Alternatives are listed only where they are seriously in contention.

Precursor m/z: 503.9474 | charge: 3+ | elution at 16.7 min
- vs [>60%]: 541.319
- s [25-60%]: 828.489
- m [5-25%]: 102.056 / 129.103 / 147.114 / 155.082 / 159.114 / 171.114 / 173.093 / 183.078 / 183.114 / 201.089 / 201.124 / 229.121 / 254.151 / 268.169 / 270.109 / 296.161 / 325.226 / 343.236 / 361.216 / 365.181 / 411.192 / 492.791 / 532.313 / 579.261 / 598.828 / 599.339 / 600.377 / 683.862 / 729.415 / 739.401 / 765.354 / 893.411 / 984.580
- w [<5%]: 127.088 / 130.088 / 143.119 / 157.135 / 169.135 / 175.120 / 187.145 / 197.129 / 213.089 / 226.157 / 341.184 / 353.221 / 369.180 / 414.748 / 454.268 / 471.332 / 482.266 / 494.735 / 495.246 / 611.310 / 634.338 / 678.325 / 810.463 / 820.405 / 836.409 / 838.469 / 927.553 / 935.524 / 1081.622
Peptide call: EALDPGVVEEKPVK [99%]
Mods: none; Calculated mass: 1508.8086 Da; Matched intensity: 75%; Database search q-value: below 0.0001; Residues the ladder does not order: E1-A2, P12-V13
Matched peaks: 147.114 y1+, 343.236 y3+, 471.332 y4+, 600.377 y5+, 729.415 y6+, 828.489 y7+, 414.748 y7++, 927.553 y8+, 984.580 y9+, 492.791 y9++, 1081.622 y10+, 541.319 y10++, 598.828 y11++, 201.089 b2+, 129.103 y1-H2O+, 130.088 y1-NH3+, 325.226 y3-H2O+, 532.313 y10-H2O++, 183.078 b2-H2O+, 296.161 b3-H2O+, 411.192 b4-H2O+, 102.056 a1+, 173.093 a2+, 127.088 int(PG-CO), 155.082 int(PG), 169.135 int(PV-CO), 197.129 int(PV), 201.124 int(LD-CO), 213.089 int(DP), 226.157 int(KP), 229.121 int(LD), 254.151 int(PGV), 270.109 int(DPG), 353.221 int(PGVV), 369.180 int(DPGV), 454.268 int(EKPV), 482.266 int(PGVVE), 611.310 int(PGVVEE)

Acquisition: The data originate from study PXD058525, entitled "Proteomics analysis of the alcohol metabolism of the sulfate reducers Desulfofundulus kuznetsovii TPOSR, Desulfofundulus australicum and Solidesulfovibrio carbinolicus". Sample conditions: material: cells; genotype: wild type; treatment: electron donor: ethanol; dose: 20 mM; medium: sulfate basal medium with cobalt and vitamin B12; time: mid-exponential phase. The sample was digested using trypsin. Precursors were fragmented using HCD; instrument: Orbitrap Exploris 480.